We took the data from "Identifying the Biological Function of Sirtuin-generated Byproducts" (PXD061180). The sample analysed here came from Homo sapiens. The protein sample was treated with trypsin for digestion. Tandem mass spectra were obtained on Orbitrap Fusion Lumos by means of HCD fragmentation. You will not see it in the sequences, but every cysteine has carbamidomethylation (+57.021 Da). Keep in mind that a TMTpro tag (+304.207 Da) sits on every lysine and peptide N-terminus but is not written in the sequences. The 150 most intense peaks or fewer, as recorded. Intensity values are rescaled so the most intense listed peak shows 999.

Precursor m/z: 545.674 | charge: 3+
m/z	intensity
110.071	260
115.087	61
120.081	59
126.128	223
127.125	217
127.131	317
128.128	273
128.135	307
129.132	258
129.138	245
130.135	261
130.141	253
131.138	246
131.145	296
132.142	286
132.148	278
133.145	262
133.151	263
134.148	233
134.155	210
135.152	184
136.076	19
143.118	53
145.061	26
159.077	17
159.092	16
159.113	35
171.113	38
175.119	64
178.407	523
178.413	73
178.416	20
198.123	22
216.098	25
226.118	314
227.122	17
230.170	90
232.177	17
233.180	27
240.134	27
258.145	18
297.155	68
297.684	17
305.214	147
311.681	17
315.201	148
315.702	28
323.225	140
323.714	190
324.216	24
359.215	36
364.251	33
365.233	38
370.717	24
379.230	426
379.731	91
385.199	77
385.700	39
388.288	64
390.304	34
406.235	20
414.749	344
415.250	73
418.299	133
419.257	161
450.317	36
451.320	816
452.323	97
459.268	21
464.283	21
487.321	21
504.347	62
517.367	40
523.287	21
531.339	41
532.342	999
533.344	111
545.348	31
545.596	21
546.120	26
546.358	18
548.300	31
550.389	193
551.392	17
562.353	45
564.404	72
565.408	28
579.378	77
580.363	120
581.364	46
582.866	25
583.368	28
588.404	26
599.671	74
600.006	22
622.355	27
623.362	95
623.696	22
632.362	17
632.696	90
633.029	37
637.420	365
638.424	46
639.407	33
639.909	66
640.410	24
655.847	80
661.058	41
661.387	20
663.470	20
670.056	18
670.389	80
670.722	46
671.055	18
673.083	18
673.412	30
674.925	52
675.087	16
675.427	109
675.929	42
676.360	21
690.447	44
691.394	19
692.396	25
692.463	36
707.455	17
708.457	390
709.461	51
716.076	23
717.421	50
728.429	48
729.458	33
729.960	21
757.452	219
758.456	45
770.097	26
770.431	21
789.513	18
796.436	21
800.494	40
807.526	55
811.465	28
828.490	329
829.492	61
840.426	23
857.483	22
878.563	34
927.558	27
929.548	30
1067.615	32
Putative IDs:
* NLPQAVASVK: 99%
PTMs: only the fixed ones; Elemental formula: C61[13C]14H129N15[15N]4O20; Calculated monoisotopic mass: 1634.0012 Da; Share of listed intensity explained: 63%; Bond coverage: 8 of 9; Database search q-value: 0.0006; Protein: 1-phosphatidylinositol 3-phosphate 5-kinase (PIKFYVE, Q9Y2I7); Taxon: Homo sapiens; Neutral mass: 1634.000 Da; Residues whose order the peaks leave open: P3-Q4
Fragment matches:
126.13 → reporter
127.13 → reporter
127.13 → reporter
128.13 → reporter
128.14 → reporter
129.13 → reporter
129.14 → reporter
130.14 → reporter
130.14 → reporter
131.14 → reporter
131.15 → reporter
132.14 → reporter
132.15 → reporter
133.15 → reporter
133.15 → reporter
134.15 → reporter
134.16 → reporter
135.15 → reporter
143.12 → internal-AV-CO
159.08 → internal-AS
171.11 → internal-AV
198.12 → internal-PQ-CO
226.12 → internal-PQ
227.12 → internal-PQ isotope
240.13 → internal-VAS-H2O
258.15 → internal-VAS
297.16 → internal-PQA
305.21 → cleaved tag
419.26 → b1
451.32 → y1
452.32 → y1 isotope
504.35 → a2
532.34 → b2
533.34 → b2 isotope
550.39 → y2
551.39 → y2 isotope
637.42 → y3
638.42 → y3 isotope
690.45 → y4-H2O
708.46 → y4
709.46 → y4 isotope
729.46 → a4
757.45 → b4
758.46 → b4 isotope
789.51 → y5-H2O
800.49 → a5
807.53 → y5
811.47 → b5-NH3
828.49 → b5
829.49 → b5 isotope
878.56 → y6
927.56 → b6
1067.62 → b8-H2O